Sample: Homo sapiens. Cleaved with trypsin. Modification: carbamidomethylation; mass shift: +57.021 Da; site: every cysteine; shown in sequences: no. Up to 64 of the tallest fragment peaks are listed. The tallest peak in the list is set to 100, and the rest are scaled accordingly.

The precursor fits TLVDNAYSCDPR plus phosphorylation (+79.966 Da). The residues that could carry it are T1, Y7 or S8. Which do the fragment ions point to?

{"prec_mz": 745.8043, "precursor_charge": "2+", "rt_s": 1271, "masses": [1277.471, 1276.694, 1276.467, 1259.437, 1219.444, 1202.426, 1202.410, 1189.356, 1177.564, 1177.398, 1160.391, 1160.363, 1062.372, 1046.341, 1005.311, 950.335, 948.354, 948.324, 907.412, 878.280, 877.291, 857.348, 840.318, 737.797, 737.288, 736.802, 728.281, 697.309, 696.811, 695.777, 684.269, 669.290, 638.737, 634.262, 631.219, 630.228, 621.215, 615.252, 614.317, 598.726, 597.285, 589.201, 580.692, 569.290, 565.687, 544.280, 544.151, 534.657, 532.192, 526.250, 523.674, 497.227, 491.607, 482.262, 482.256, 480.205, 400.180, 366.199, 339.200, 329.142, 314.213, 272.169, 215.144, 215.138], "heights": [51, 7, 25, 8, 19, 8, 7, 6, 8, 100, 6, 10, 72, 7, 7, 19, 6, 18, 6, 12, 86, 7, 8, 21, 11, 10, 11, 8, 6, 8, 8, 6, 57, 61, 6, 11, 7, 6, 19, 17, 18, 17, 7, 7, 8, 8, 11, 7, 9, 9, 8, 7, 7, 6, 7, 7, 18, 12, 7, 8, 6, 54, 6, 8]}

Modified at Y7: TLVDNAY[Phospho]SCDPR. The site that agrees with y5+ at 634.262 and b7+ at 857.348 is Y7 and not S8. Localization to Y7 is in line with y6+ at 877.291, y8+ at 1062.372 and y9+ at 1177.398; localization to T1 is not.

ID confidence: confident
Identified fragments: 215.14 b2+ | 272.17 y2+ | 314.21 b3+ | 400.18 int VDNA | 526.25 b5-NH3+ | 580.69 y9-NH3++ | 589.20 y9++ | 597.29 b6-NH3+ | 614.32 b6+ | 630.23 y10-NH3++ | 634.26 y5+ | 638.74 y10++ | 696.81 prec-H3PO4++ | 697.31 prec-H3PO4++ M+1 | 736.80 prec-H2O++ | 737.29 prec-NH3++ | 840.32 b7-NH3+ | 857.35 b7+ | 877.29 y6+ | 948.32 y7+ | 1062.37 y8+ | 1160.36 y9-NH3+ | 1177.40 y9+ | 1202.41 b10-NH3+ | 1219.44 b10+ | 1259.44 y10-NH3+ | 1276.47 y10+